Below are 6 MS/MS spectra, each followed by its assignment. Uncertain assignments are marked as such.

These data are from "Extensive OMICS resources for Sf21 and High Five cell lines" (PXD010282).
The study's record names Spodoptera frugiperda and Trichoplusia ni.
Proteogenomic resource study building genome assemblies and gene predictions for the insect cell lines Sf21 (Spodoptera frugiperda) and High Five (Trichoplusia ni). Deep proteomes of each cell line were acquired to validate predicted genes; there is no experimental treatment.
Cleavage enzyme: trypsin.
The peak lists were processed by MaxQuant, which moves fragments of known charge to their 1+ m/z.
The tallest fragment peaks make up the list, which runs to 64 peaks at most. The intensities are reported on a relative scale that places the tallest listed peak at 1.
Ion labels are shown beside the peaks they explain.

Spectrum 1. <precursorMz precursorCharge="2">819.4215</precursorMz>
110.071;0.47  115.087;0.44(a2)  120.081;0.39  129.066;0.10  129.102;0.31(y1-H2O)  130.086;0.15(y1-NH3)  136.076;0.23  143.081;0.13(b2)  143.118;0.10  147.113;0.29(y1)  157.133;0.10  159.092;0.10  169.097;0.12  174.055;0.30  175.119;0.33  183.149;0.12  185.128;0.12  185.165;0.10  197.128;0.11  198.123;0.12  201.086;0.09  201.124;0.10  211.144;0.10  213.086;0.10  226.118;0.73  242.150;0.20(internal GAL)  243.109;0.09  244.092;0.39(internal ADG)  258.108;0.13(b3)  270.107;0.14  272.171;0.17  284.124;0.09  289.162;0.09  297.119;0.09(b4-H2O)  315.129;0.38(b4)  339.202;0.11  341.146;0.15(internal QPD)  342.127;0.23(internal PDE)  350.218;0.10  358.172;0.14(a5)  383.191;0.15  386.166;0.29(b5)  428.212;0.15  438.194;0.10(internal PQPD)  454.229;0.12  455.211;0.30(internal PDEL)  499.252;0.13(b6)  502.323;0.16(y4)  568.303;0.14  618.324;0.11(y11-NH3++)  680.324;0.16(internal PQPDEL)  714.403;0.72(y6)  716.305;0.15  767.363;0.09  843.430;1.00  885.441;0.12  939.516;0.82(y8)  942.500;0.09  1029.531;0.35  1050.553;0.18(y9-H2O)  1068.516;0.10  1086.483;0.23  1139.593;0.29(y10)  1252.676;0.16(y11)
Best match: AADGALAEPQPDELLK - confident, 99%
Error: -1.4 ppm

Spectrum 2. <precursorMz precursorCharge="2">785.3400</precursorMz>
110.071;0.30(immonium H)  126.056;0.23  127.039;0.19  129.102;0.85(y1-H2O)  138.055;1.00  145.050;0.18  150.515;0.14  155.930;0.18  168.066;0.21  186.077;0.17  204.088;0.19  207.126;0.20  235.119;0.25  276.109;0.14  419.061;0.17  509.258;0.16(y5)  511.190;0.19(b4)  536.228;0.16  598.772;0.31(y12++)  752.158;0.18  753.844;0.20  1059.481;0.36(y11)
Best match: (ac)-SM(ox)PHSSSSTTSSSTK - tentative, 60%; or another sequence or form - tentative, 40%

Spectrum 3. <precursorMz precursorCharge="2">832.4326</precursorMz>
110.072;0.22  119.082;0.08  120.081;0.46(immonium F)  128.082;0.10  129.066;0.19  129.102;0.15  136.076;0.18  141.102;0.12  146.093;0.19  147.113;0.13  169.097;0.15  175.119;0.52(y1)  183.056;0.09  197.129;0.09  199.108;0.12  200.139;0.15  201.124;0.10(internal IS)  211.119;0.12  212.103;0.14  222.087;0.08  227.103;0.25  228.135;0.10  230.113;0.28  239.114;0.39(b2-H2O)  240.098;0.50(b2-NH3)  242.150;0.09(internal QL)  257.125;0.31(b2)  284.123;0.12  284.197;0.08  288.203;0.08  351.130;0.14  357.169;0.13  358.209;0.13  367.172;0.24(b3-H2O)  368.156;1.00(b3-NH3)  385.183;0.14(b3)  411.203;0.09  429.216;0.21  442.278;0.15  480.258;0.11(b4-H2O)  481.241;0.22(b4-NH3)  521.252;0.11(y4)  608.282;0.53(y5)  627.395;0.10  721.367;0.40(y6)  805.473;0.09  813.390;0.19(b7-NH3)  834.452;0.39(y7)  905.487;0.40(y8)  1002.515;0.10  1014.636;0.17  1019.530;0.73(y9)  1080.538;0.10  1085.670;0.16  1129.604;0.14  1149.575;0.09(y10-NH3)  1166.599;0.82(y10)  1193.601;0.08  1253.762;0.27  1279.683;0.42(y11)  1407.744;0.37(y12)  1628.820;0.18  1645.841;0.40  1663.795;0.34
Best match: QQQLFNALISSC(cam)VR - confident, 99%
Error: -0.3 ppm

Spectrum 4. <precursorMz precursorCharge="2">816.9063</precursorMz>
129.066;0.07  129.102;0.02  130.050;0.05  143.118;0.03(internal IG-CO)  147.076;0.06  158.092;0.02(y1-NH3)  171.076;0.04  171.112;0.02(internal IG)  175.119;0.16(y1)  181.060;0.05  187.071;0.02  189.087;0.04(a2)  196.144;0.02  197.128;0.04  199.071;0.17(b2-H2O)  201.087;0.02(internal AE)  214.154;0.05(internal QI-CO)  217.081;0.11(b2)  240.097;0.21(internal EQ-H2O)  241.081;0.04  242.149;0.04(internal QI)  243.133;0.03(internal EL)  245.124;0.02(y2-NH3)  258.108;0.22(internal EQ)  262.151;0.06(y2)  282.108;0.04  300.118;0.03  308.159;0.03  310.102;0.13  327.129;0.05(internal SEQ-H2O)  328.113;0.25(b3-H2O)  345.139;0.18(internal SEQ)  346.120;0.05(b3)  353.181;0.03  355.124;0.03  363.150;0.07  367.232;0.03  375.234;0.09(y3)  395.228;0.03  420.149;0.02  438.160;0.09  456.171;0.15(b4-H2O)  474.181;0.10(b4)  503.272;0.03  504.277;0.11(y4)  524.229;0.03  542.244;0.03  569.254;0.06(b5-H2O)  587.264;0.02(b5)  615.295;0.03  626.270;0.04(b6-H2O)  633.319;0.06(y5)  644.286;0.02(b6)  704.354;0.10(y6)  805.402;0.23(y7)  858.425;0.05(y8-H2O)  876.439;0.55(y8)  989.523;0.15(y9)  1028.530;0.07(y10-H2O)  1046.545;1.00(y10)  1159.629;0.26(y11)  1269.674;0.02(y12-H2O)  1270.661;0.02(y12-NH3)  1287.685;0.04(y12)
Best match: ESEQIGIATAEELSR - confident, 99%
Error: -1.3 ppm

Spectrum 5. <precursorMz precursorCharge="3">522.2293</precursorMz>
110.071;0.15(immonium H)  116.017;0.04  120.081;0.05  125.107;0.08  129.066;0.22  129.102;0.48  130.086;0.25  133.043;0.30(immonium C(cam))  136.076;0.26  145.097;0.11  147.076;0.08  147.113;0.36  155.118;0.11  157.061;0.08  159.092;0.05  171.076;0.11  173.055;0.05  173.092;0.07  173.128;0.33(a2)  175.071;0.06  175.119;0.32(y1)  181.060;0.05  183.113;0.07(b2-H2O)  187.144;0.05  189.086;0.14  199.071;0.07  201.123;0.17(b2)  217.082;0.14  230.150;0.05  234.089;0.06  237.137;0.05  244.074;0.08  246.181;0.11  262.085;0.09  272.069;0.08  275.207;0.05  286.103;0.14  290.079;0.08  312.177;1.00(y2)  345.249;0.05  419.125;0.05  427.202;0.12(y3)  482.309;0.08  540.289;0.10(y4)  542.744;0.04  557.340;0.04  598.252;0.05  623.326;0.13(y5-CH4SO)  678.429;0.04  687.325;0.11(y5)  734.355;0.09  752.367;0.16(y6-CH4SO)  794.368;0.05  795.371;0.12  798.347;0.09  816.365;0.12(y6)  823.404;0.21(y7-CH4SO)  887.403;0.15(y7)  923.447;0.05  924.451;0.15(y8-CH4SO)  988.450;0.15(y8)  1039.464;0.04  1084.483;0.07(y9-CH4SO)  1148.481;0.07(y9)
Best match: LSSEC(cam)TAEM(ox)IDHR - confident, 99%
Error: +0.2 ppm

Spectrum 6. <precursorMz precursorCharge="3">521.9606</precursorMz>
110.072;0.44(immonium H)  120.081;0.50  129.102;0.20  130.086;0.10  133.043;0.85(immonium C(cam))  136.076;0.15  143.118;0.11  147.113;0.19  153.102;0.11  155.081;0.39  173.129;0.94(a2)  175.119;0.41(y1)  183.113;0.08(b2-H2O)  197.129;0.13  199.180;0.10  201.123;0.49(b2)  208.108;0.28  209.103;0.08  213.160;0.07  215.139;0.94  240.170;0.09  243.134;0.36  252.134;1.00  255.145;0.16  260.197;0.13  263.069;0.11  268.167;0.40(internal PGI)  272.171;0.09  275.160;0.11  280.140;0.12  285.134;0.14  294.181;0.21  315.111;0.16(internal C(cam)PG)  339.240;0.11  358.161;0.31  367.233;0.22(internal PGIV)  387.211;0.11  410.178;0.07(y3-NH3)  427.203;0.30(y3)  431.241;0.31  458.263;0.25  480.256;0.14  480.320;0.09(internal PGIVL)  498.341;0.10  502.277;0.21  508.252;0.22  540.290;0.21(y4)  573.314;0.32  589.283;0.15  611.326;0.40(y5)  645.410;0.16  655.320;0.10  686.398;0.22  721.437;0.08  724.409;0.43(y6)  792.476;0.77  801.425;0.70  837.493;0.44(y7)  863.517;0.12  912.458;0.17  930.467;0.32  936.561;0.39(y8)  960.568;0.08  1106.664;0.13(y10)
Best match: SLC(cam)PGIVLLALHDR - confident, 99%
Error: -0.2 ppm